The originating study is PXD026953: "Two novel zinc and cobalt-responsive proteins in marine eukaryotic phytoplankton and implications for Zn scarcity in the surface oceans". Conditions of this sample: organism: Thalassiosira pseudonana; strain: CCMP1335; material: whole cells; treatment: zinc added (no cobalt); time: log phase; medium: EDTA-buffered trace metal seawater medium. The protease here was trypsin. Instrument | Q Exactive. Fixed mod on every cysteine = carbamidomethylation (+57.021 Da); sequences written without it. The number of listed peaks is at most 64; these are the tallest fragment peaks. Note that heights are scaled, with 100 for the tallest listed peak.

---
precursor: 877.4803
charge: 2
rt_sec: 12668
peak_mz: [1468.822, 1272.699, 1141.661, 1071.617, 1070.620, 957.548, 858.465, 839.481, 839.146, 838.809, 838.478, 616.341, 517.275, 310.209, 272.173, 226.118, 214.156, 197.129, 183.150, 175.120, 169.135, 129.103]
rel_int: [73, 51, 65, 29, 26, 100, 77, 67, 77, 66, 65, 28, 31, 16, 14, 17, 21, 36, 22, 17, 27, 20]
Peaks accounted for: 169.135 is PV-CO internal, 175.120 is y1, 197.129 is PV internal, 272.173 is y2, 517.275 is y5, 616.341 is y6, 858.465 is y8, 957.548 is y9, 1070.620 is y10, 1071.617 is y10 isotope, 1141.661 is y11, 1272.699 is y12, 1468.822 is y14
Sequences that fit:
#1 DGLPVMALVELVSSAPR (very strong)
Calculated mass: 1752.9444 Da
Intensity explained: 61%
Bonds covered: 10 of 16
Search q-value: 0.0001
Protein match: V-type h-atpase subunit (THAPSDRAFT_262564, B8C360)
Position in protein: 36-52
Measured neutral mass: 1752.946 Da